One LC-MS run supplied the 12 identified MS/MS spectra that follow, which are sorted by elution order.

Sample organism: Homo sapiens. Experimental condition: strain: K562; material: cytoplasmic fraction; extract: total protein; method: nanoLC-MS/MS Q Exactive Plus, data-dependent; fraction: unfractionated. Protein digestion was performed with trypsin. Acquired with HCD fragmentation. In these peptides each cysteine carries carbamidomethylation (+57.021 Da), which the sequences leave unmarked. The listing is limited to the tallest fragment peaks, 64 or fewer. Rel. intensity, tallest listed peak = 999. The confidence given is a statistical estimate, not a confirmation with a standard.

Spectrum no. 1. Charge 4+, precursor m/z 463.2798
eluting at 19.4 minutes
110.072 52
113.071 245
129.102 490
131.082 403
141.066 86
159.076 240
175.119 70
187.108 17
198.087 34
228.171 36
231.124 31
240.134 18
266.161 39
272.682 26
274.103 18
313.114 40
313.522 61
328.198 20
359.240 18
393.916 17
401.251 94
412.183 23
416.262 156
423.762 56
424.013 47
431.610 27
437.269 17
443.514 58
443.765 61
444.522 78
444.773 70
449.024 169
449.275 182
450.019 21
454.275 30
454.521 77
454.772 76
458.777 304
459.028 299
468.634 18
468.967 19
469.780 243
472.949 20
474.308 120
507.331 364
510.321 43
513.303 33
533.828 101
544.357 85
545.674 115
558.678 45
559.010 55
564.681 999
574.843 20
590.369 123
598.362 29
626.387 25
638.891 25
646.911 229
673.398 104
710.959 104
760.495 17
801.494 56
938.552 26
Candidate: GTGDVKLLKHKEKGAIR [99%]
Modifications: none | Precursor error: +0.2 ppm | Organism: Homo sapiens | Measured neutral mass: 1849.090 Da
Interpreted peaks:
mz,ion
175.12,y1
359.24,y3
416.26,y4
544.36,y5
272.68,y5++
673.40,y6
801.49,y7
401.25,y7++
938.55,y8
469.78,y8++
313.52,y8+++
533.83,y9++
590.37,y10++
393.92,y10+++
646.91,y11++
431.61,y11+++
710.96,y12++
474.31,y12+++
760.50,y13++
507.33,y13+++
545.67,y14+++
564.68,y15+++
423.76,y15++++
598.36,y16+++
449.02,y16++++
159.08,b2
328.20,y6-H2O++
141.07,b2-H2O
198.09,b3-H2O
313.11,b4-H2O
412.18,b5-H2O
131.08,a2
458.78,prec-H2O++++
459.03,prec-NH3++++
228.17,internal VK
266.16,internal KH
274.10,internal TGD
110.07,immonium H
424.01,y15++++ isotope
449.28,y16++++ isotope

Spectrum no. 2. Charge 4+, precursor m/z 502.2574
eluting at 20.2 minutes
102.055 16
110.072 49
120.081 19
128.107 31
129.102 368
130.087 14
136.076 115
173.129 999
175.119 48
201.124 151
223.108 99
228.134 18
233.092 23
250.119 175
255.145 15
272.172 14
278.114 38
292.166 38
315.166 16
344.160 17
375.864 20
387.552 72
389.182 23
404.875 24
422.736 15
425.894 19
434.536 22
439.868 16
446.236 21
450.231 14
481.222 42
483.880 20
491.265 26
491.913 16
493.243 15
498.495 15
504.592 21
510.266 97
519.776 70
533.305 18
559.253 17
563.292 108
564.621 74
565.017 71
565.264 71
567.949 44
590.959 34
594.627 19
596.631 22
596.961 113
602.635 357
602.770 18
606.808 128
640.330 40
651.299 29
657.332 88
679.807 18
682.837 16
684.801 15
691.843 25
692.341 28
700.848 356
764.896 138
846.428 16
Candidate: SLNYKSTSSGHREISSPR [99%]
Modifications: none | Precursor error: +1.4 ppm | Organism: Homo sapiens | Measured neutral mass: 2005.000 Da
Interpreted peaks:
mz,ion
175.12,y1
272.17,y2
446.24,y4
422.74,y7++
491.27,y8++
519.78,y9++
563.29,y10++
375.86,y10+++
606.81,y11++
404.88,y11+++
657.33,y12++
700.85,y13++
764.90,y14++
510.27,y14+++
846.43,y15++
564.62,y15+++
602.64,y16+++
640.33,y17+++
201.12,b2
315.17,b3
255.15,y2-NH3
691.84,y13-H2O++
692.34,y13-NH3++
173.13,a2
228.13,internal LN
250.12,internal NY-CO
278.11,internal NY
292.17,internal YK
493.24,internal NYKS
102.06,immonium E
110.07,immonium H
136.08,immonium Y

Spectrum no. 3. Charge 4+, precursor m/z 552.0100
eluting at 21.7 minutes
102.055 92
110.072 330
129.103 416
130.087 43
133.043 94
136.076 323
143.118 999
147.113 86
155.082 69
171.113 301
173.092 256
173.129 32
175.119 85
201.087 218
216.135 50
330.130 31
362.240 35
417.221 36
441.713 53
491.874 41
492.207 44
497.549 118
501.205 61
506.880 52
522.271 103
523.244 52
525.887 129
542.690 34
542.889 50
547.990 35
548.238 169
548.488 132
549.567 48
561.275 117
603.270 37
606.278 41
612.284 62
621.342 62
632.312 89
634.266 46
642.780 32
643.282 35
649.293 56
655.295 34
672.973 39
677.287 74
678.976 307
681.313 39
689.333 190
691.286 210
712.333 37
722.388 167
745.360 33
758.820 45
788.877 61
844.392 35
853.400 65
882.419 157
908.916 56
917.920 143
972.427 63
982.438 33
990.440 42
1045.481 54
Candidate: AVAEEESKGSATYCTVCSKK [99%]
Modifications: only the fixed ones | Precursor error: +0.9 ppm | Organism: Homo sapiens | Measured neutral mass: 2204.011 Da
Interpreted peaks:
mz,ion
147.11,y1
362.24,y3
522.27,y4
621.34,y5
722.39,y6
882.42,y7
441.71,y7++
1045.48,y8
523.24,y8++
681.31,y12++
745.36,y13++
788.88,y14++
853.40,y15++
917.92,y16++
612.28,y16+++
982.44,y17++
655.30,y17+++
678.98,y18+++
171.11,b2
129.10,y1-H2O
130.09,y1-NH3
908.92,y16-H2O++
143.12,a2
155.08,internal AT-H2O
173.09,internal AT
201.09,internal AE
216.14,internal SK
330.13,internal AEE
102.06,immonium E
133.04,immonium C(cam)
136.08,immonium Y

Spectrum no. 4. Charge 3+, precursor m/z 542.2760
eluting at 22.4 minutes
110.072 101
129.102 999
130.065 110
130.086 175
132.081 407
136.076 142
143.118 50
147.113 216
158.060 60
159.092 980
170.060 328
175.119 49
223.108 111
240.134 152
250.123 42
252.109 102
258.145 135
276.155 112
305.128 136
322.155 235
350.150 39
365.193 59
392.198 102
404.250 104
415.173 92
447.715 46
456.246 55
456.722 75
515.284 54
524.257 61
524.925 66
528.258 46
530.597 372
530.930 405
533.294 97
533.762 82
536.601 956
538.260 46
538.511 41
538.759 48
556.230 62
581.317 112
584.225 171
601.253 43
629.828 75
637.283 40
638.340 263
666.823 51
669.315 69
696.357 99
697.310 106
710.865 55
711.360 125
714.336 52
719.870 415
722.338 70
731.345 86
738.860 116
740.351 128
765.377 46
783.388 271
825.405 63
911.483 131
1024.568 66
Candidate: WYNHIKSYEKEK [99%]
Modifications: none | Precursor error: +1.0 ppm | Organism: Homo sapiens | Measured neutral mass: 1623.806 Da
Interpreted peaks:
mz,ion
147.11,y1
276.16,y2
404.25,y3
533.29,y4
696.36,y5
783.39,y6
392.20,y6++
911.48,y7
456.25,y7++
1024.57,y8
581.32,y9++
638.34,y10++
719.87,y11++
350.15,b2
601.25,b4
714.34,b5
129.10,y1-H2O
130.09,y1-NH3
258.15,y2-H2O
515.28,y4-H2O
765.38,y6-H2O
629.83,y10-NH3++
710.87,y11-H2O++
711.36,y11-NH3++
584.23,b4-NH3
697.31,b5-NH3
825.41,b6-NH3
456.72,b7-NH3++
666.82,b10-NH3++
731.35,b11-NH3++
322.16,a2
536.60,prec-NH3+++
252.11,internal NH
365.19,internal NHI
415.17,internal YNH
528.26,internal YNHI
110.07,immonium H
136.08,immonium Y
159.09,immonium W

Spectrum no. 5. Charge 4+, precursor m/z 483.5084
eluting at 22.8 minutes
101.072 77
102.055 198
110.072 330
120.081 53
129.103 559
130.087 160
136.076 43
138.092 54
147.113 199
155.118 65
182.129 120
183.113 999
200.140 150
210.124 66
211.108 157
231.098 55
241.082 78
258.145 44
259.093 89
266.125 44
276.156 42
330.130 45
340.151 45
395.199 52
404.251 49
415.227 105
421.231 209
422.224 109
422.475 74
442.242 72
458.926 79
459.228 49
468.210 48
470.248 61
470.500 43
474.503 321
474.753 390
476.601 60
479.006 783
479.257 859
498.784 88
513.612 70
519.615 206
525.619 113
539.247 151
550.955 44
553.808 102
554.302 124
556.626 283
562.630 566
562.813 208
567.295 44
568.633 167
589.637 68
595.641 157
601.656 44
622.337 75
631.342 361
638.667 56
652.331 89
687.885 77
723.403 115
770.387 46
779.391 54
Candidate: QVEEALHQLHARDKEK [99%]
Modifications: none | Precursor error: +1.3 ppm | Organism: Homo sapiens | Measured neutral mass: 1930.004 Da
Interpreted peaks:
mz,ion
147.11,y1
276.16,y2
404.25,y3
442.24,y7++
498.78,y8++
562.81,y9++
631.34,y10++
421.23,y10+++
687.89,y11++
458.93,y11+++
723.40,y12++
525.62,y13+++
568.63,y14+++
601.66,y15+++
595.64,b15+++
129.10,y1-H2O
130.09,y1-NH3
258.15,y2-H2O
553.81,y9-H2O++
554.30,y9-NH3++
622.34,y10-H2O++
210.12,b2-H2O
211.11,b2-NH3
340.15,b3-NH3
468.21,b4-H2O
539.25,b5-H2O
652.33,b6-H2O
395.20,b7-H2O++
459.23,b8-H2O++
101.07,a1
200.14,a2
479.01,prec-H2O++++
479.26,prec-NH3++++
231.10,internal EE-CO
241.08,internal EE-H2O
259.09,internal EE
266.13,internal HQ
330.13,internal EEA
102.06,immonium E
110.07,immonium H

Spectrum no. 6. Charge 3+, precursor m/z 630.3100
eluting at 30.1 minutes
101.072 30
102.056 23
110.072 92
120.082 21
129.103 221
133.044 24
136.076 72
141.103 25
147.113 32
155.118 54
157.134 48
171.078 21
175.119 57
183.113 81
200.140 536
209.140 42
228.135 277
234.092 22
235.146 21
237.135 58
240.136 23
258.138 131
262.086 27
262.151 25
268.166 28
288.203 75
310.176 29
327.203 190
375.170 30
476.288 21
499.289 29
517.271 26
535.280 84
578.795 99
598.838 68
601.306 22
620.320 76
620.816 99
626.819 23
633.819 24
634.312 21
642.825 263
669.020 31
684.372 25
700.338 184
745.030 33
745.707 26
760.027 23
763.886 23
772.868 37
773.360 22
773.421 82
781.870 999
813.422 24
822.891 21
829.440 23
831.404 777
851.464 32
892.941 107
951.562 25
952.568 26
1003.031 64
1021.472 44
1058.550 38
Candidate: NLVYDQSPNRTGGPASGR [90%]
Modifications: none | Precursor error: -5.6 ppm | Organism: Homo sapiens | Measured neutral mass: 1887.908 Da
Interpreted peaks:
mz,ion
175.12,y1
601.31,y7
535.28,y11++
578.80,y12++
642.83,y13++
700.34,y14++
781.87,y15++
831.40,y16++
228.14,b2
327.20,b3
633.82,y13-H2O++
634.31,y13-NH3++
772.87,y15-H2O++
773.36,y15-NH3++
822.89,y16-NH3++
310.18,b3-NH3
200.14,a2
101.07,immonium Q
136.08,immonium Y

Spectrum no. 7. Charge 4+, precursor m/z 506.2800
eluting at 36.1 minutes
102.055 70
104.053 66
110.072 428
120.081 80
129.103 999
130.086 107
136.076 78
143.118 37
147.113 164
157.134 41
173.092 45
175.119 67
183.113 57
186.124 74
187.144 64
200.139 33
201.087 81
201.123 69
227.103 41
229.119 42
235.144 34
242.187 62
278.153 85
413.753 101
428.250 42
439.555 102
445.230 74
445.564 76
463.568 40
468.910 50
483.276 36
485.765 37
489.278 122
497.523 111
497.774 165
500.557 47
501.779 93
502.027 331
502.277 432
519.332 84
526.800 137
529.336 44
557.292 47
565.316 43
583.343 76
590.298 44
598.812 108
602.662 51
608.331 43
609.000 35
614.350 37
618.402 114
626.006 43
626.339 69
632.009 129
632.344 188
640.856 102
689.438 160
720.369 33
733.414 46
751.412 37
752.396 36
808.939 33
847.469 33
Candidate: KAEVEGKDLPEHAVLKMK [99%]
Modifications: none | Precursor error: -3.5 ppm | Organism: Homo sapiens | Measured neutral mass: 2021.091 Da
Interpreted peaks:
mz,ion
147.11,y1
278.15,y2
519.33,y4
618.40,y5
689.44,y6
413.75,y7++
526.80,y9++
583.34,y10++
640.86,y11++
733.41,y13++
489.28,y13+++
847.47,y15++
565.32,y15+++
608.33,y16+++
632.01,y17+++
200.14,b2
428.25,b4
557.29,b5
485.77,b9++
598.81,b11++
445.23,b12+++
468.91,b13+++
752.40,b14++
808.94,b15++
626.01,b17+++
129.10,y1-H2O
130.09,y1-NH3
632.34,y11-NH3++
183.11,b2-NH3
590.30,b11-NH3++
501.78,prec-H2O++++
502.03,prec-NH3++++
173.09,internal AE-CO
186.12,internal GK
201.09,internal AE
201.12,internal EV-CO
227.10,internal PE
229.12,internal EV
242.19,internal LK
102.06,immonium E
104.05,immonium M
110.07,immonium H
445.56,b12+++ isotope
502.28,prec-NH3++++ isotope
626.34,b17+++ isotope

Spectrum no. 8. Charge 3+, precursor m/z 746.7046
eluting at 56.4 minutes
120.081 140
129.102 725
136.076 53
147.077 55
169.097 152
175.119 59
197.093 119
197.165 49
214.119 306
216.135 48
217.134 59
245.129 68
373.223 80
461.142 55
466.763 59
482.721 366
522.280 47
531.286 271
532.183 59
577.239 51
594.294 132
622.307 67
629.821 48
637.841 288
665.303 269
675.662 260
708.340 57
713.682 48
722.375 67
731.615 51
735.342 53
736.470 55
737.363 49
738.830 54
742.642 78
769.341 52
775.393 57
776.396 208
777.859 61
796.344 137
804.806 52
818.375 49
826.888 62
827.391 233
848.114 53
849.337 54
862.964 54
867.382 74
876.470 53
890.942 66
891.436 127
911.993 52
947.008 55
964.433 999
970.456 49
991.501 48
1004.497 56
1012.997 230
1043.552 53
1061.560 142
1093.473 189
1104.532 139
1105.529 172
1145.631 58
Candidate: VNPFKVSASSKEPAMSMNSAR [90%]
Modifications: none | Precursor error: -0.6 ppm | Organism: Homo sapiens | Measured neutral mass: 2237.092 Da
Interpreted peaks:
mz,ion
175.12,y1
665.30,y6
796.34,y7
867.38,y8
964.43,y9
482.72,y9++
1093.47,y10
826.89,y16++
890.94,y17++
1013.00,y19++
713.68,y20+++
214.12,b2
1145.63,b11
637.84,b12++
818.38,y16-NH3++
197.09,b2-NH3
169.10,internal PA
216.14,internal SK
217.13,internal PF-CO
245.13,internal PF
373.22,internal PFK
120.08,immonium F
891.44,y17++ isotope

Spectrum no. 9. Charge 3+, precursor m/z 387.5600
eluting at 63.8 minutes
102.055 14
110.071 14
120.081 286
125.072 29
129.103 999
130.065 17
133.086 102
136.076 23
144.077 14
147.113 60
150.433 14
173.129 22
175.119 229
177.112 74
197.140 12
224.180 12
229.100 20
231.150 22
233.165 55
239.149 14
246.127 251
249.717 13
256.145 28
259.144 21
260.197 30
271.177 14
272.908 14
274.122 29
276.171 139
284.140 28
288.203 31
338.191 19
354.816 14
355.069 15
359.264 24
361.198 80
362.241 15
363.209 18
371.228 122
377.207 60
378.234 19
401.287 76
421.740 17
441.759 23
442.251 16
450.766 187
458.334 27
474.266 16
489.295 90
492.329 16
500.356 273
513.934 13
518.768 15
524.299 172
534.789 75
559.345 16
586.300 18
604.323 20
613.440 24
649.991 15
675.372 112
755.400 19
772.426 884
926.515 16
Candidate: IFKPWKWR [90%]
Modifications: none | Precursor error: -6.3 ppm | Measured neutral mass: 1159.658 Da
Interpreted peaks:
mz,ion
175.12,y1
361.20,y2
489.30,y3
675.37,y4
338.19,y4++
772.43,y5
450.77,y6++
524.30,y7++
755.40,y5-NH3
442.25,y6-NH3++
233.17,a2
256.15,internal PW-CO
276.17,internal FK
284.14,internal PW
120.08,immonium F

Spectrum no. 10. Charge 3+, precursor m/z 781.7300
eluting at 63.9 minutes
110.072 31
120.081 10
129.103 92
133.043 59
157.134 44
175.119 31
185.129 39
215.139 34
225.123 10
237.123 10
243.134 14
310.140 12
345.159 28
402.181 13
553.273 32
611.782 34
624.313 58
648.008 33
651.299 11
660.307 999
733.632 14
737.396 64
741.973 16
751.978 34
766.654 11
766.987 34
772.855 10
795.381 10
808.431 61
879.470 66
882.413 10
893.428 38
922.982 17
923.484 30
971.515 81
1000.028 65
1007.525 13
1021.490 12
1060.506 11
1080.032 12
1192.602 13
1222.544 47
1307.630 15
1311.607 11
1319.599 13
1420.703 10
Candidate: IACGPPQAKLN(deam)GQQAALASQYR [90%]
Modifications: deamidation on N11 | Precursor error: -5.1 ppm | Organism: Homo sapiens | Measured neutral mass: 2342.168 Da
Interpreted peaks:
mz,ion
175.12,y1
553.27,y4
624.31,y5
737.40,y6
808.43,y7
879.47,y8
1007.53,y9
1192.60,y11
1307.63,y12
1420.70,y13
922.98,y17++
971.52,y18++
1000.03,y19++
1080.03,y20++
185.13,b2
345.16,b3
402.18,b4
795.38,b8
923.48,b9
157.13,a2
133.04,immonium C(cam)

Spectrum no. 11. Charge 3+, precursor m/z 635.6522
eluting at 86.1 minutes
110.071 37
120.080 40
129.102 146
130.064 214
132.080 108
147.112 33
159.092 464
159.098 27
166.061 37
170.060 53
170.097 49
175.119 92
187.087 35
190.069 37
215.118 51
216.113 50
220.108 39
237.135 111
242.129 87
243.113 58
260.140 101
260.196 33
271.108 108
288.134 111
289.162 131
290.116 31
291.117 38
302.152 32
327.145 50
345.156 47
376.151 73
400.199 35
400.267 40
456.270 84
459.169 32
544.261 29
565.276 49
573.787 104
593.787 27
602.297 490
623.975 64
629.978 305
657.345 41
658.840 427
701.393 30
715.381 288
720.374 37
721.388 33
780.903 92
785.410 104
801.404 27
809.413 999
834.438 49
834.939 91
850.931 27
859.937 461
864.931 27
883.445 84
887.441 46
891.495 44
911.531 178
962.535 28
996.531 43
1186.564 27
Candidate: WTGMIIGPPRTNYENR [99%]
Modifications: none | Precursor error: -0.8 ppm | Organism: Homo sapiens | Measured neutral mass: 1903.935 Da
Interpreted peaks:
mz,ion
175.12,y1
289.16,y2
573.79,y9++
602.30,y10++
658.84,y11++
715.38,y12++
780.90,y13++
809.41,y14++
859.94,y15++
288.13,b2
345.16,b3
400.20,y3-H2O
565.28,y9-NH3++
1186.56,y10-NH3
593.79,y10-NH3++
850.93,y15-H2O++
327.15,b3-H2O
260.14,a2
629.98,prec-NH3+++
290.12,internal TGM
302.15,internal GMI
159.09,immonium W

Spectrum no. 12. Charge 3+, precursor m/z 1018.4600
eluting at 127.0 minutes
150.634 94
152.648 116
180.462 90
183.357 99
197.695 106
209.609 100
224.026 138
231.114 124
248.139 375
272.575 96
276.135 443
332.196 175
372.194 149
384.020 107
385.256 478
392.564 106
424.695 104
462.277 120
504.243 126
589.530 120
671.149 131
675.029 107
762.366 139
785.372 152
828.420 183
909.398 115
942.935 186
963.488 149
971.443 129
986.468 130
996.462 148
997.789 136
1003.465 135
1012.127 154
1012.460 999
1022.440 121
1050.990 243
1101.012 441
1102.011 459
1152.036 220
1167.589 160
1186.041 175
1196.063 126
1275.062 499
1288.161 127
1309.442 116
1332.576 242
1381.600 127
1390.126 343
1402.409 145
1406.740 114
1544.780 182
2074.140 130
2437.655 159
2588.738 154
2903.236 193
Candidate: QFLDCSTTQSDLSLCEGFSEALKQCK at M+1 [90%]
Modifications: only the fixed ones | Organism: Homo sapiens | Measured neutral mass: 3052.358 Da (M+1 peak)
Interpreted peaks:
mz,ion
963.49,y8
1167.59,y10
785.37,y13++
942.94,y16++
986.47,y17++
1101.01,y19++
1275.06,y22++
1332.58,y23++
276.14,b2
504.24,b4
1186.04,y21-H2O++
372.19,b3-NH3
248.14,a2
1012.13,prec-H2O+++
1012.46,prec-NH3+++